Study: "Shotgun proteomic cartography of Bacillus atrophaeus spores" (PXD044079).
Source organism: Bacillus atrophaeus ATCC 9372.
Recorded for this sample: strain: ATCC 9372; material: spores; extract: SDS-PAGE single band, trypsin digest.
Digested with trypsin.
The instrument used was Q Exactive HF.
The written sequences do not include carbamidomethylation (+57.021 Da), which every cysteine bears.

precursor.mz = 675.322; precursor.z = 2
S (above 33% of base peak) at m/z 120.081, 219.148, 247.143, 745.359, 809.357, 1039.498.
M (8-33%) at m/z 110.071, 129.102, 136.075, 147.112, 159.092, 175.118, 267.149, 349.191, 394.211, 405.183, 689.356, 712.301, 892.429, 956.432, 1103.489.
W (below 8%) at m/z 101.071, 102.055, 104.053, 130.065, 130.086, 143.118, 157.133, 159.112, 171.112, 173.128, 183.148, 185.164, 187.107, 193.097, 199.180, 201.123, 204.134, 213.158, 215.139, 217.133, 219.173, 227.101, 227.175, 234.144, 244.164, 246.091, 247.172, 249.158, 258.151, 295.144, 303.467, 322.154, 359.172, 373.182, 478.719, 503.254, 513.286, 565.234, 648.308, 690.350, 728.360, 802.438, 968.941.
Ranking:
  FVFFPFNEM[Oxidation]R | 99%
PTMs: oxidation on M9
Chemical formula: C66H88N14O15S
Bond coverage: 7 of 9
Measured neutral mass: 1348.629 Da
Order taken from the database: F1-V2, N7-E8
Assigned peaks: 102.055 Imm-E | 104.053 Imm-M | 120.081 Imm-F | 175.118 y1 | 219.148 a2 | 247.143 b2 | 267.149 internal FF-28 | 295.144 internal FF | 322.154 y2 | 359.172 internal PFN | 373.182 y6-64^2 | 394.211 b3 | 405.183 y6^2 | 478.719 y7^2 | 565.234 y4 | 648.308 y5-64 | 712.301 y5 | 745.359 y6-64 | 809.357 y6 | 892.429 y7-64 | 956.432 y7 | 1039.498 y8-64 | 1103.489 y8